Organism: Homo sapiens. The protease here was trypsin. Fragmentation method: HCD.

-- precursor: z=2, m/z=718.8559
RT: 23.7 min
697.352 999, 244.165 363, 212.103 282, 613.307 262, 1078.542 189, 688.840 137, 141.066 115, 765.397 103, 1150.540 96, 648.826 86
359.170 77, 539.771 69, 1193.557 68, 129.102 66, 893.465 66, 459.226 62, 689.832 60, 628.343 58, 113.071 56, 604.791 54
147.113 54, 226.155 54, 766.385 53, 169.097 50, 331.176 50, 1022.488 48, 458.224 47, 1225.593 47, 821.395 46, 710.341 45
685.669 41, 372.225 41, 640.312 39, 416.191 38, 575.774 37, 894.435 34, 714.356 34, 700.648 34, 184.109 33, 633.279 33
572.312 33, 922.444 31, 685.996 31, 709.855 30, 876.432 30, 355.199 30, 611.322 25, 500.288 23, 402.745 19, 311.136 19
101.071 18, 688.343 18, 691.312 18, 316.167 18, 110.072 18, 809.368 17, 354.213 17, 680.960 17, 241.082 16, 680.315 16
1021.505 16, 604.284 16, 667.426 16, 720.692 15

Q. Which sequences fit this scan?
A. [Carbamyl]-PAFGQQHQQQPK - confident

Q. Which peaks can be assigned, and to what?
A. 101.071 = Imm-Q | 110.072 = Imm-H | 113.071 = a(1) | 129.102 = y(1)-18 | 141.066 = b(1) | 147.113 = y(1) | 184.109 = a(2) | 212.103 = b(2) | 226.155 = y(2)-18 | 244.165 = y(2) | 331.176 = a(3) | 354.213 = y(3)-18 | 355.199 = y(3)-17 | 359.170 = b(3) | 372.225 = y(3) | 416.191 = b(4) | 500.288 = y(4) | 539.771 = y(9)^2 | 604.791 = y(10)-17^2 | 611.322 = y(5)-17 | 613.307 = y(10)^2 | 628.343 = y(5) | 640.312 = y(11)-17^2 | 648.826 = y(11)^2 | 709.855 = p-18^2 | 710.341 = p-17^2 | 765.397 = y(6) | 809.368 = b(7) | 876.432 = y(7)-17 | 893.465 = y(7) | 1021.505 = y(8) | 1078.542 = y(9) | 1193.557 = b(10) | 1225.593 = y(10)

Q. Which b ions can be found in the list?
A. b1, b2, b3, b4, b7 and b10.

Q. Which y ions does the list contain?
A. y1, y2, y3, y4, y5, y6, y7, y8, y9, y10 and y11.

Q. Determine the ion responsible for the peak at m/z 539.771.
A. At m/z 539.771 the ion is y(9)^2, which denotes the last 9 residues (GQQHQQQPK), charge 2+.

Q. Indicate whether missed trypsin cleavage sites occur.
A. No site was missed.